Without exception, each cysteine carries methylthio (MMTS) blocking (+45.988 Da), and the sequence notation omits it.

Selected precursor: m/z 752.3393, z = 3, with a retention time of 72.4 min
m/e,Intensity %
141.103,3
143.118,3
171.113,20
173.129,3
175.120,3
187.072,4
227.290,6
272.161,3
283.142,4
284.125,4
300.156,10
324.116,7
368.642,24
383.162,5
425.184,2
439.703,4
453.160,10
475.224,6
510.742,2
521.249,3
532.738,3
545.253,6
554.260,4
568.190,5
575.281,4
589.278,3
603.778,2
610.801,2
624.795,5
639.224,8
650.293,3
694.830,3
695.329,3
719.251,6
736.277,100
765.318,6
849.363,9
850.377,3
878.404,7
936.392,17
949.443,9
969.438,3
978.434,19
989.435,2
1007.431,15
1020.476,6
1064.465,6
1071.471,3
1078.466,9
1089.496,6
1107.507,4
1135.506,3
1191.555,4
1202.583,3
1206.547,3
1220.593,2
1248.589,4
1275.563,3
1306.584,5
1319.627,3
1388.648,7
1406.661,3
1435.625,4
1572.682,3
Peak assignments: 175.12 y1 +R; 324.12 y2 +C; 453.16 y3 +E; 568.19 y4 +D; 639.22 y5 +A; 736.28 y6 +P; 368.64 y6^2; 849.36 y7 +L; 425.18 y7^2; 936.39 y8 +S; 1007.43 y9 +A; 1078.47 y10 +A; 1191.56 y11 +L; 1306.58 y12 +D; 1435.63 y13 +E; 1572.68 y14 +H; 978.43 y18^2; 1071.47 y20^2 +GE; 171.11 b2 +IG; 300.16 b3 +E; 949.44 b9; 475.22 b9^2; 1064.47 b10 +D; 532.74 b10^2; 589.28 b11^2 +L; 1248.59 b12 +A; 624.80 b12^2; 1319.63 b13 +A; 1406.66 b14 +S; 719.25 y6-NH3; 969.44 y18-H2O^2; 1388.65 b14-H2O; 694.83 b14-H2O^2; 143.12 a2; 272.16 a3; 1220.59 a12; 187.07 int GE; 283.14 int PGQ; 284.13 int GEP; 521.25 int PGQTH; 650.29 int PGQTHE; 695.33 b14-H2O^2+i
Ranked matches:
- IGEPGQTHEDLAASLPADECR (0.99)
Elemental formula: C92H147N27O35S2
Monoisotopic mass: 2253.9994 Da
Share of listed intensity explained: 81%
Cleavages seen: 17 of 20
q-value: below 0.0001
Observed mass: 2253.996 Da

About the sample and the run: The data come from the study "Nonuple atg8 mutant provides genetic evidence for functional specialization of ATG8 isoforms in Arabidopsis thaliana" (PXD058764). Species of origin: Arabidopsis thaliana. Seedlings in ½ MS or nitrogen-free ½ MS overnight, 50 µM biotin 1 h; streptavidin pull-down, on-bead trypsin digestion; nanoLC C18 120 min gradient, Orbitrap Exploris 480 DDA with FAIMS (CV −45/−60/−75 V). Sample details: strain: Col-0; material: seedlings, 7-day-old; extract: streptavidin pull-down of biotinylated proteins, on-bead trypsin digest. Proteolysis was carried out with trypsin. Note that the data were acquired on Orbitrap Exploris 480 with HCD fragmentation.